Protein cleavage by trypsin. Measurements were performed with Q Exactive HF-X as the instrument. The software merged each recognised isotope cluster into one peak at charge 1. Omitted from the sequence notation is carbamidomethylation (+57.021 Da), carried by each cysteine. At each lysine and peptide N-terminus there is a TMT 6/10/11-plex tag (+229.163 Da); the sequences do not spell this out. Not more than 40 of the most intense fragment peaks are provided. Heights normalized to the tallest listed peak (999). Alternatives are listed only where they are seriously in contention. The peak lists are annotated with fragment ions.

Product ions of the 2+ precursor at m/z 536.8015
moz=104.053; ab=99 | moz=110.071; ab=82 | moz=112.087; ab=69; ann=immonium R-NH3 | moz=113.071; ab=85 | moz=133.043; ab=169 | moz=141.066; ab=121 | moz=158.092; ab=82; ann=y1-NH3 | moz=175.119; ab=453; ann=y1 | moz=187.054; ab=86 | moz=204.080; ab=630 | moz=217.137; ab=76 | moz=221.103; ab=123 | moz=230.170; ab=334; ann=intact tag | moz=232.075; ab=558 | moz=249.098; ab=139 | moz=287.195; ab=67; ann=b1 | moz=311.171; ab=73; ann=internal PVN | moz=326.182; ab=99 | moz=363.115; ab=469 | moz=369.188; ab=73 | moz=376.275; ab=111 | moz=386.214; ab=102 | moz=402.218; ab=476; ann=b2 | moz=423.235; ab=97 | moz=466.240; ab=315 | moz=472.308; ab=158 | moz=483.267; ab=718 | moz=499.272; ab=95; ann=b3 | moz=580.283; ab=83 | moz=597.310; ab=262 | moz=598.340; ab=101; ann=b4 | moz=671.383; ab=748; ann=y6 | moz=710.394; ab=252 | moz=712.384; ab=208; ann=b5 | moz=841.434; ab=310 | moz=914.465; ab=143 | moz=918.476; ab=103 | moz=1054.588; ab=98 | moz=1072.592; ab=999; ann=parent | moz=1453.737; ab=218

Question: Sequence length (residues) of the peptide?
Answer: The peptide is 8 residues long.

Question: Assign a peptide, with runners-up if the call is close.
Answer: {"GDPVNVSR": 0.98}

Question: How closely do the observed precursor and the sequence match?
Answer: The calculated m/z is 536.8011, so the error is +0.8 ppm.

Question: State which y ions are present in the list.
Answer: y1 and y6.

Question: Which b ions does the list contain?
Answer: b1, b2, b3, b4 and b5.

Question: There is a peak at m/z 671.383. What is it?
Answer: m/z 671.383 represents y6, namely the last 6 residues (PVNVSR), charge 1+.